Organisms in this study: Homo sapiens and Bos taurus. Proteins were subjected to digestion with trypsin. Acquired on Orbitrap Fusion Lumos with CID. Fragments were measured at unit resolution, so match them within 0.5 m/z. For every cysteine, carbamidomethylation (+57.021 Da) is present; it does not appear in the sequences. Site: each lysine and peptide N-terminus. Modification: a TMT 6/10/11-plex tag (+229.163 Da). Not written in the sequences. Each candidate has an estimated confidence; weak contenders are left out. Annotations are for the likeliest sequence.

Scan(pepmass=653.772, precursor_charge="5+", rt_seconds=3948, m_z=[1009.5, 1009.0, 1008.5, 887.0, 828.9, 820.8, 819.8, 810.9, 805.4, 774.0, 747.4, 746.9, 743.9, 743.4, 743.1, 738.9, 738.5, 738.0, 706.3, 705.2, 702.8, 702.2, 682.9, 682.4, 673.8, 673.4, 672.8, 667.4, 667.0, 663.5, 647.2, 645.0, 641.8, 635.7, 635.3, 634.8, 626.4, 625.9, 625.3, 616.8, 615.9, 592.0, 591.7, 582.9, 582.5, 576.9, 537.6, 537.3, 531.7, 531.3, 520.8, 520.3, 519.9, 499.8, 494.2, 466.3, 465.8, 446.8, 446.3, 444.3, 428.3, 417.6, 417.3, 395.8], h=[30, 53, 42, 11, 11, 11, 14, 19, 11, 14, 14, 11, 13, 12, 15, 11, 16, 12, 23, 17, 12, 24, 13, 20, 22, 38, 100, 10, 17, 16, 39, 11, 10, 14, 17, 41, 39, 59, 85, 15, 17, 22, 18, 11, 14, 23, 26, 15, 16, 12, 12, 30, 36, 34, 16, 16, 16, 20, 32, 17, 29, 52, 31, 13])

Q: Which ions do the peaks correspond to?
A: y(4)^2 (446.3); y(5)^2 +F (519.9); y(7)^2 +PN (625.3); b(2) +VD (444.3); b(3) +S (531.3); b(10)^2 (805.4); b(11)^2 +Y (887.0); b(12)^3 +E (634.8); b(13)^2 +N (1009.0); b(13)^3 (672.8)

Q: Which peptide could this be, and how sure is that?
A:
- VDSQEHKITLYENPNFTGKK (confidence 99%)